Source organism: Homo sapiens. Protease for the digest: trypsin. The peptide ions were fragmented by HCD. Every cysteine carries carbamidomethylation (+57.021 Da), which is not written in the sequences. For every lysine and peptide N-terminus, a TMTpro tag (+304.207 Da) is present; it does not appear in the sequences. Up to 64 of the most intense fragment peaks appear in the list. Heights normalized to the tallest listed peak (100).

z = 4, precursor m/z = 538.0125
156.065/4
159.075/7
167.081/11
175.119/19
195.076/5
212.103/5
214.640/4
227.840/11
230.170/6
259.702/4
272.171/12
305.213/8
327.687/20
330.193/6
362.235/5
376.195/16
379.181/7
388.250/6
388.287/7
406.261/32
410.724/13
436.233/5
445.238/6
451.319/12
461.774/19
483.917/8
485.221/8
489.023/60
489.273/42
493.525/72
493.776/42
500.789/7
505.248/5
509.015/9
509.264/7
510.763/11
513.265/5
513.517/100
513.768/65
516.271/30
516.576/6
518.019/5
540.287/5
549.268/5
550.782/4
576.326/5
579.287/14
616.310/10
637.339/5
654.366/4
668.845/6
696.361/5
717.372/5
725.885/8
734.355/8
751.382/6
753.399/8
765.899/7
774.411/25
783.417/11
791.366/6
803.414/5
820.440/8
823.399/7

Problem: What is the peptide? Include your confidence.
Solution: TPPPRS(ph)PNPS(ph)PERPR - 0.98

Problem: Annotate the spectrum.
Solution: 175.12 -> y1 | 214.64 -> y3(2+) | 272.17 -> y2 | 305.21 -> intact tag | 327.69 -> y5(2+) | 406.26 -> b1 | 410.72 -> y7-98(2+) | 461.77 -> b6-98(2+) | 510.76 -> b6(2+) | 513.52 -> p-98(4+) | 513.77 -> p-98(4+) isotope | 516.27 -> y9-98(2+) | 540.29 -> y4-17 | 616.31 -> b8(2+) | 637.34 -> y5-17 | 654.37 -> y5 | 820.44 -> y7-98 | 823.40 -> y14-98(2+)